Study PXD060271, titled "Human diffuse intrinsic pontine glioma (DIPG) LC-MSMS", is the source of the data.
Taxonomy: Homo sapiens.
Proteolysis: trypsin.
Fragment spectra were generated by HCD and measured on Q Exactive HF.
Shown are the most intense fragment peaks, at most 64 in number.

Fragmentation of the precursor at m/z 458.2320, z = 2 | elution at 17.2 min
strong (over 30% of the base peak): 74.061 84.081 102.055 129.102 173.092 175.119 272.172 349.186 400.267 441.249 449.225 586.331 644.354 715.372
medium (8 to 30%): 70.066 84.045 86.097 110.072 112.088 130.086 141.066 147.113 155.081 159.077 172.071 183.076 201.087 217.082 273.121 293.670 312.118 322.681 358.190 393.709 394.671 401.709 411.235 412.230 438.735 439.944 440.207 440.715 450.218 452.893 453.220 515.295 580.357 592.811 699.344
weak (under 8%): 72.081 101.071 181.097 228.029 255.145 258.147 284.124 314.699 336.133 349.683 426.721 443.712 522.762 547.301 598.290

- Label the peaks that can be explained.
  [(175.12, "y1"), (272.17, "y2"), (400.27, "y3"), (515.30, "y4"), (586.33, "y5"), (293.67, "y5^2"), (715.37, "y6"), (358.19, "y6^2"), (393.71, "y7^2"), (201.09, "b2"), (255.15, "y2-NH3"), (349.19, "y6-H2O^2"), (183.08, "b2-H2O"), (312.12, "b3-H2O"), (102.06, "a1"), (173.09, "a2"), (449.23, "precursor-H2O^2"), (70.07, "immonium P"), (84.05, "immonium E-H2O"), (84.08, "immonium K-NH3"), (112.09, "immonium R-NH3")]

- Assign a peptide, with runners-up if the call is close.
  EAEADKPR, 0.99

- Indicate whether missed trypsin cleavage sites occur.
  No, none.